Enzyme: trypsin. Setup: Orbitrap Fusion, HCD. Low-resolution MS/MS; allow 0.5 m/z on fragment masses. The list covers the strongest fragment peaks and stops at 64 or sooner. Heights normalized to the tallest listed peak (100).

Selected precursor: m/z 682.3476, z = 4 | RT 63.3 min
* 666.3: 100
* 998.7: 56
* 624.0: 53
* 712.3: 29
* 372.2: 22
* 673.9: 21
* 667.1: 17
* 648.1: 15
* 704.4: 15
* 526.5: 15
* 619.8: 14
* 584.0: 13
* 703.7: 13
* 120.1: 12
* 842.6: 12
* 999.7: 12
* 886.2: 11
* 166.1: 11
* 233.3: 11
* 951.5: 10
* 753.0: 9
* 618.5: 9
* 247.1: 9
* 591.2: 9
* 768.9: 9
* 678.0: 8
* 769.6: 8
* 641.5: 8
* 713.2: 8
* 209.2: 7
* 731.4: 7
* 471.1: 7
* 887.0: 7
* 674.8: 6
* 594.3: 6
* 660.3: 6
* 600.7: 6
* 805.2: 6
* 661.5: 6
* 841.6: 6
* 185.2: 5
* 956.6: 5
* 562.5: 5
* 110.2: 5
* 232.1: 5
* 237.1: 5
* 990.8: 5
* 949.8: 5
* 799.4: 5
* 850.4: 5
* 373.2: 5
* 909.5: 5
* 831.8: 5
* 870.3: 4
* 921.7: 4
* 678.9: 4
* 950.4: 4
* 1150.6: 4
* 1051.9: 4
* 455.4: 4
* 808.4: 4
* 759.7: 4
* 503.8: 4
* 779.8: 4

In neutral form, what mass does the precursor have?
2725.361 Da, found by subtracting 1.00728 from the m/z and multiplying the difference by 4.

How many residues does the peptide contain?
The peptide has 24 residues.

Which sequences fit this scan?
YAHVFLPGASFLEKDGTFTNAERR
Estimated confidence: near certain, 99%

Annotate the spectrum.
110.2 immonium H, 120.1 immonium F, 166.1 y2²⁺, 372.2 b3, 373.2 b3 13C, 471.1 b4, 526.5 y9²⁺, 584.0 y10²⁺, 591.2 y15³⁺, 618.5 b5, 648.1 y11²⁺, 666.3 y18³⁺, 678.0 precursor-H2O⁴⁺, 712.3 y12²⁺, 731.4 b6, 753.0 y20³⁺, 768.9 y13²⁺, 842.6 y14²⁺, 886.2 y15²⁺, 921.7 y16²⁺, 956.6 b9, 998.7 y18²⁺

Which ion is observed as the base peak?
The signal at m/z 666.3 corresponds to y18³⁺, namely the last 18 residues (PGASFLEKDGTFTNAERR), charge 3+.

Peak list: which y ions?
y2, y9, y10, y11, y12, y13, y14, y15, y16, y18 and y20.

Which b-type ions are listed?
b3, b4, b5, b6 and b9.